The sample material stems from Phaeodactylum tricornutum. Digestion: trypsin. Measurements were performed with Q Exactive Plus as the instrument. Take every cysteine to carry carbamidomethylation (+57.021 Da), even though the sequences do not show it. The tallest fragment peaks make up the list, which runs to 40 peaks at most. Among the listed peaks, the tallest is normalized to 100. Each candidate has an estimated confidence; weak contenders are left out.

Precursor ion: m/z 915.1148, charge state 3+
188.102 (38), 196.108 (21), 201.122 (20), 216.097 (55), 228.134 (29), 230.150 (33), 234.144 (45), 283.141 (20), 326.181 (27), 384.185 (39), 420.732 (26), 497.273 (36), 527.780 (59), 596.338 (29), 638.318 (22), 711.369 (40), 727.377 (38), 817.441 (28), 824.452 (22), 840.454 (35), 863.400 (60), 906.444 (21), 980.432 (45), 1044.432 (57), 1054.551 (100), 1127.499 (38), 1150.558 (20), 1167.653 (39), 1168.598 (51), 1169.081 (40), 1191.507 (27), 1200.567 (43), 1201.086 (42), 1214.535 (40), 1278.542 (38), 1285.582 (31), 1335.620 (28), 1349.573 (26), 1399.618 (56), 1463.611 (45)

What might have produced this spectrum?
  NTKPSAQLVDLINASFGSM[Oxidation]DEM[Oxidation]KSK: firm, 99%

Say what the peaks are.
1054.551	b10
527.780	b10++
1044.432	y9
1399.618	y13-CH4SO
216.097	b2
234.144	y2
1463.611	y13
980.432	y9-CH4SO
1200.567	y22++
1214.535	y11-CH4SO
1167.653	b11
384.185	int(PSAQ)
1127.499	y10-CH4SO
188.102	a2
1278.542	y11
727.377	b7
497.273	int(PSAQL)
840.454	b8
230.150	int(TK)
228.134	int(IN)
596.338	int(PSAQLV)
1191.507	y10
326.181	b3-H2O
420.732	b8++
1349.573	y12
638.318	y5